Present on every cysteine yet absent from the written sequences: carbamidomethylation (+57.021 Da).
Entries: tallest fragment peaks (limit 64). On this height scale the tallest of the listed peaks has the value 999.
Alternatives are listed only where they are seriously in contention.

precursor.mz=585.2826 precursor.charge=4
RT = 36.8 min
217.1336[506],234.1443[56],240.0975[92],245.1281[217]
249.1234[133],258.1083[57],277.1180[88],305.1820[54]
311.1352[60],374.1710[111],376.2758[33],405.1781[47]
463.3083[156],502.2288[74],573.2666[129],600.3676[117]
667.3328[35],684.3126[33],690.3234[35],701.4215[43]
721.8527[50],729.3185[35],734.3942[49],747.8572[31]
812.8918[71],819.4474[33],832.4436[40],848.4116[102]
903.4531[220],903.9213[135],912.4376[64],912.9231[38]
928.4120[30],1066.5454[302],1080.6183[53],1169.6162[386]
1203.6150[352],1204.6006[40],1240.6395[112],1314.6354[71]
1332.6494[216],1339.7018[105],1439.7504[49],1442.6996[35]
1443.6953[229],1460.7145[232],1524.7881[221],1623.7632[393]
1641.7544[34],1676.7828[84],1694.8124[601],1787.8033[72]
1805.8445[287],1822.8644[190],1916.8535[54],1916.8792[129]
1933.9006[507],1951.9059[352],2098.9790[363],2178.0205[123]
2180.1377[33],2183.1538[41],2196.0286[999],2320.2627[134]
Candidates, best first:
#1 AAPFEQAYQEHYALREEASK: 99%
Modified residues: none
Chemical formula: C104H152N28O34
Calculated mass: 2337.1026 Da
Precursor mass error: -0.5 ppm
Matched intensity: 72%
Cleavages seen: 13 of 19
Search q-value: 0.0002
Protein's organism: Sordaria macrospora
Measured neutral mass: 2337.101 Da
Peptide ends: one end was not made by the enzyme
Explained peaks: 217.13: internal PF-28 | 234.14: y2 | 240.10: internal EQ-18 | 245.13: internal PF | 249.12: internal FE-28 | 258.11: internal EQ | 277.12: internal FE | 305.18: y3 | 374.17: internal PFE | 405.18: internal FEQ | 502.23: internal PFEQ | 573.27: internal PFEQA | 721.85: y12-18^2 | 832.44: y7 | 1066.55: y9 | 1203.62: y10 | 1314.64: y11-18 | 1332.65: y11 | 1442.70: y12-18 | 1443.70: y12-17 | 1460.71: y12 | 1623.76: y13 | 1676.78: y14-18 | 1694.81: y14 | 1805.84: y15-17 | 1822.86: y15 | 1933.90: y16-18 | 1951.91: y16 | 2098.98: y17 | 2178.02: y18-18 | 2196.03: y18

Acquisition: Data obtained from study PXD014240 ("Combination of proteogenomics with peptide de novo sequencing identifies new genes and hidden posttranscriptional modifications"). In terms of species, the sample is from Sordaria macrospora. The sample: strain: R19027 (wild type); genotype: wild type; genome: PRJNA391581; material: mycelium; time: 7 days; medium: BMM liquid medium; method: trypsin digestion, pH 8. Protease: trypsin.